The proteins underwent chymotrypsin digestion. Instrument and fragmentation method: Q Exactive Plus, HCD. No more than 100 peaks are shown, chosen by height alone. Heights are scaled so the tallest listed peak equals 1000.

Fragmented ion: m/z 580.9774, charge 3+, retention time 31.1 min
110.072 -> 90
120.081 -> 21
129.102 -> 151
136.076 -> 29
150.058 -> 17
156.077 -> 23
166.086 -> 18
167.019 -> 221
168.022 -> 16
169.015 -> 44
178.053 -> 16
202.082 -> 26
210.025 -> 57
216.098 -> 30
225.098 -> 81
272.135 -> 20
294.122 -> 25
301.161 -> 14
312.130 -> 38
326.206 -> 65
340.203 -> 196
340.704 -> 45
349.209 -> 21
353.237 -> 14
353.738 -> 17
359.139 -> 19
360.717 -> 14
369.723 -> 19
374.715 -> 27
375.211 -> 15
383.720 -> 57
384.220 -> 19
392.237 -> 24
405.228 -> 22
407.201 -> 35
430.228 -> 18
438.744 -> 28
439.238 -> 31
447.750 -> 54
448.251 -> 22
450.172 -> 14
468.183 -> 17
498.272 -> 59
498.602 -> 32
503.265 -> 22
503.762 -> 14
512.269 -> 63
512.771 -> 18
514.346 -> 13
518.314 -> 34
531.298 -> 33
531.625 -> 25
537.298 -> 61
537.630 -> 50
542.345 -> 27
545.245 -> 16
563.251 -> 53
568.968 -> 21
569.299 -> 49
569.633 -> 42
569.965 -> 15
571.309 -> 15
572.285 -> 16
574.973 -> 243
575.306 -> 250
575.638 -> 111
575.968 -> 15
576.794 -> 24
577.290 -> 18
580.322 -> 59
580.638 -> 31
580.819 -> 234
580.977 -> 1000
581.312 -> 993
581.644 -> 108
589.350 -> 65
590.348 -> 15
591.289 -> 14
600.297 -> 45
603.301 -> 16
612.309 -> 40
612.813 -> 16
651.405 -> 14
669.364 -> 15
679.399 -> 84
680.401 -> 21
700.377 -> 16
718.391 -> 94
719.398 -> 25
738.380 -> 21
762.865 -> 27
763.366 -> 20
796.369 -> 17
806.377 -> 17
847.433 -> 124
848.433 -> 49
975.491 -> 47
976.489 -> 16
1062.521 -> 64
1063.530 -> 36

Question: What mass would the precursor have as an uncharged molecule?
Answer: The expression (m/z − 1.00728) × 3 evaluates to 1739.910 Da.

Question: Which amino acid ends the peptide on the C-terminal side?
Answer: M (methionine).

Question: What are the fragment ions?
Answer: 110.072 (imm. H); 150.058 (y1); 216.098 (SQ internal); 225.098 (HS internal); 301.161 (b3); 340.203 (b6^2); 340.704 (b6^2 isotope); 374.715 (b7-18^2); 375.211 (b7-17^2); 383.720 (b7^2); 384.220 (b7^2 isotope); 405.228 (y3); 438.744 (b8-18^2); 439.238 (b8-17^2); 447.750 (b8^2); 448.251 (b8^2 isotope); 503.265 (b9-18^2); 503.762 (b9-18^2 isotope); 512.269 (b9^2); 512.771 (b9^2 isotope); 514.346 (a5); 518.314 (y4); 542.345 (b5); 574.973 (precursor-18^3); 575.306 (precursor-18^3 isotope); 575.638 (precursor-18^3 2nd isotope); 575.968 (precursor-18^3 3rd isotope); 576.794 (b10^2); 580.977 (precursor^3); 581.312 (precursor^3 isotope); 581.644 (precursor^3 2nd isotope); 589.350 (y5); 591.289 (y10-18^2); 600.297 (y10^2); 603.301 (b11-18^2); 612.309 (b11^2); 612.813 (b11^2 isotope); 651.405 (a6); 679.399 (b6); 680.401 (b6 isotope); 700.377 (y6-18); 718.391 (y6); 719.398 (y6 isotope); 738.380 (b13-17^2); 847.433 (y7); 848.433 (y7 isotope); 975.491 (y8); 976.489 (y8 isotope); 1062.521 (y9); 1063.530 (y9 isotope)

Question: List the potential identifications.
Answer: SGRKIHSQEEALRVM
Confidence: 0.99

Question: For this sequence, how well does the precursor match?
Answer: theoretical_mz=580.9773; error=+0.2 ppm.